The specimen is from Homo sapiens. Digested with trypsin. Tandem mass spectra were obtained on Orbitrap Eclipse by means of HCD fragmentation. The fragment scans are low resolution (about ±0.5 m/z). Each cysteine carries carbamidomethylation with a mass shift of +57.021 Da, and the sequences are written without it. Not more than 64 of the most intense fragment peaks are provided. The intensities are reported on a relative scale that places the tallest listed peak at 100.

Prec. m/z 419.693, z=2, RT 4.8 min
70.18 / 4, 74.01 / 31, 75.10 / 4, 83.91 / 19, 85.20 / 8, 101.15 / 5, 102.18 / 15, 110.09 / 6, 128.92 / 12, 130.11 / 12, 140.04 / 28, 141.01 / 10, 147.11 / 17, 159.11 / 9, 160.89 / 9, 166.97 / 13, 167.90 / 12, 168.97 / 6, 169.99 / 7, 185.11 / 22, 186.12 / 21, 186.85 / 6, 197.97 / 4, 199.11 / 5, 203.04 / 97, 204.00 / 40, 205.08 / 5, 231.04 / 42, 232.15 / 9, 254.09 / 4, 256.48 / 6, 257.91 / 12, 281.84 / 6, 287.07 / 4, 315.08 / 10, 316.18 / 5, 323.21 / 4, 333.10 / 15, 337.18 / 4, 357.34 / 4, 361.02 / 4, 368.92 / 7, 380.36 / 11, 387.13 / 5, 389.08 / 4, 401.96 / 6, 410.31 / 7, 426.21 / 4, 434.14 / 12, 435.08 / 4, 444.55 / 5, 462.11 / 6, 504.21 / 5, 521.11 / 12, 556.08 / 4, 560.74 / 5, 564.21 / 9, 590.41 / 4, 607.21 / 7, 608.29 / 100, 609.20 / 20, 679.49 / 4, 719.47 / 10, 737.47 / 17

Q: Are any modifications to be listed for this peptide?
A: No, nothing to report.

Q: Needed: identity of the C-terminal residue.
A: It is lysine (K).

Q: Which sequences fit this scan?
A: TESSTEGK (secure)

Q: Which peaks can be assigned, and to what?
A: 147.11 y1; 333.10 y3; 434.14 y4; 521.11 y5; 608.29 y6; 737.47 y7; 231.04 b2; 128.92 y1-H2O; 315.08 y3-H2O; 504.21 y5-NH3; 387.13 b4-H2O; 74.01 a1; 203.04 a2; 607.21 a6; 435.08 y4 isotope; 609.20 y6 isotope

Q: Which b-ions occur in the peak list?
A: b2.

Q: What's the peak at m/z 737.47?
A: What appears at m/z 737.47 is y7, namely the last 7 residues (ESSTEGK), charge 1+.

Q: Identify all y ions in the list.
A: y1, y3, y4, y5, y6 and y7.

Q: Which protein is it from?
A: Matrin-3 (MATR3, P43243), residues 618 to 625.